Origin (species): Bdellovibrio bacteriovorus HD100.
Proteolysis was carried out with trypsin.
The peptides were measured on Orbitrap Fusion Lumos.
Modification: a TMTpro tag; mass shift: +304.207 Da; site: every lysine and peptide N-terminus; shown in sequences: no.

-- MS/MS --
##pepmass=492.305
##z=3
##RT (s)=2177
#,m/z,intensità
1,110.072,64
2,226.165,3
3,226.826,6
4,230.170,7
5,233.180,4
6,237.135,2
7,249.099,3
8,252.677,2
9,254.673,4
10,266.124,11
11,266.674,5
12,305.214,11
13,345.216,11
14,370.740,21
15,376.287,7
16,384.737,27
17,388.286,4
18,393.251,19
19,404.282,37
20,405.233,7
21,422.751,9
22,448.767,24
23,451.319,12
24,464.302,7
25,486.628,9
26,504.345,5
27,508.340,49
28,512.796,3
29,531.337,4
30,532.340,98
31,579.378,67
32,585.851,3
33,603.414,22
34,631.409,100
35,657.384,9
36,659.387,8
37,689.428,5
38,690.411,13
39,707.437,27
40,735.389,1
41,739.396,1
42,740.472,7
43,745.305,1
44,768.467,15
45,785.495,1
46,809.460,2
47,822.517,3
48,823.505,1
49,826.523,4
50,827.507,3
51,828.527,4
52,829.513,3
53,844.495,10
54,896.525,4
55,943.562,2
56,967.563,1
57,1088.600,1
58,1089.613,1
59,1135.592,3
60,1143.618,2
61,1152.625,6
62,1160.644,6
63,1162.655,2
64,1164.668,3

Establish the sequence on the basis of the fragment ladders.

The precursor's neutral mass is 1473.893 Da, given m/z 492.305 and charge 3+.

Series: y; read from: C-terminus; start: water plus a proton (19.018):
y1 451.319: +432.301 = K(+304.21)
y2 508.340: +57.021 = G
y3 579.378: +71.038 = A
y4 707.437: +128.059 = Q
y5 844.495: +137.058 = H
y6 943.562: +99.067 = V
Intact peptide (MH+) less the final y ion: 531.34 = a gap that fits A + R, or L/I + N, or Q + V, after taking off the terminal +304.21 (order open)

b series, read from the N-terminus, starting from a proton (1.007):
b1 404.282: +403.275 = V with the terminal +304.21
b2 532.340: +128.058 = Q
b3 631.409: +99.069 = V
b4 768.467: +137.058 = H
b5 896.525: +128.058 = Q
b6 967.563: +71.038 = A
(MH+ - H2O) less the final b ion: 489.33 = a gap that fits G + K(+304.21) (order open)

The peptide in the match is VQVHQAGK, at 1473.891 Da by calculation.

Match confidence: 0.99
Fragment matches: imm. H 110.072, y1++ 226.165, internal-VH 237.135, y2++ 254.673, internal-HQ 266.124, intact tag 305.214, a1 376.287, b4++ 384.737, b1 404.282, y5++ 422.751, b5++ 448.767, y1 451.319, prec-NH3+++ 486.628, a2 504.345, y2 508.340, b7++ 512.796, b2 532.340, y3 579.378, a3 603.414, b3 631.409, y4-H2O 689.428, y4-NH3 690.411, y4 707.437, a4 740.472, b4 768.467, y5 844.495, b5 896.525, y6 943.562, b6 967.563